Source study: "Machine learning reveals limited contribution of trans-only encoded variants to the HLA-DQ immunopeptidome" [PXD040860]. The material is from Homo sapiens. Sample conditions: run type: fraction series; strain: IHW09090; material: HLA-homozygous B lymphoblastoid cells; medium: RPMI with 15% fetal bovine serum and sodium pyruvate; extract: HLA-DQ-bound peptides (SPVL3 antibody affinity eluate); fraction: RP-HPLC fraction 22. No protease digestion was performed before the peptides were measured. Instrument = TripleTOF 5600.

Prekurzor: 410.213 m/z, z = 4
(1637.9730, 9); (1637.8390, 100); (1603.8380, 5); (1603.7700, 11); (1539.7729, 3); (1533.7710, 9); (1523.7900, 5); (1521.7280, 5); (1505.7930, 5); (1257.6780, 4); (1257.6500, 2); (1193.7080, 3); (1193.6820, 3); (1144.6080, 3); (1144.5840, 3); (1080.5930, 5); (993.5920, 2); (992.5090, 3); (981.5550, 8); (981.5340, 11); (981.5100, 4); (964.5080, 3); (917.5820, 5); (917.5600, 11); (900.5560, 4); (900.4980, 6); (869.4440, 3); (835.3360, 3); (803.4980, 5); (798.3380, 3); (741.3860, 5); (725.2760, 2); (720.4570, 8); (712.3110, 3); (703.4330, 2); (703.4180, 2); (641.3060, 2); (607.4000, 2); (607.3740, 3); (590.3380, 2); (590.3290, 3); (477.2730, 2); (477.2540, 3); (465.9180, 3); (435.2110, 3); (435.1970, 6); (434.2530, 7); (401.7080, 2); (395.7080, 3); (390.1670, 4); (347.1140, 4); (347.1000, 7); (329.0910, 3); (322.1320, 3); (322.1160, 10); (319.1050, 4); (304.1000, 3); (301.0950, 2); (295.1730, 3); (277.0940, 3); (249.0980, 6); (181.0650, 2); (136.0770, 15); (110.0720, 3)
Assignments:
m/z 607.37: y4
m/z 720.46: y5 +I
m/z 434.25: y6(2+) +M(+15.99)
m/z 981.53: y7 +N
m/z 1144.58: y8 +Y
m/z 1257.68: y9 +L
m/z 1523.79: y11 +EH
m/z 477.25: y3-NH3
m/z 590.34: y4-NH3
m/z 703.42: y5-NH3
m/z 803.50: y6-CH4SO
m/z 964.51: y7-NH3
m/z 1193.68: y9-CH4SO
m/z 1505.79: y11-H2O
m/z 1637.84: precursor
m/z 110.07: imm H
m/z 136.08: imm Y
First choice: NEHLYNM(+15.99)IIRRY
Posterior probability: 0.99
Could also be: none
Modifications: oxidation on M7 | Calculated monoisotopic mass: 1636.8144 Da | Intensity explained: 48% | Species: Homo sapiens | Neutral mass: 1636.823 Da | Order taken from the database: E2-H3, I9-Y12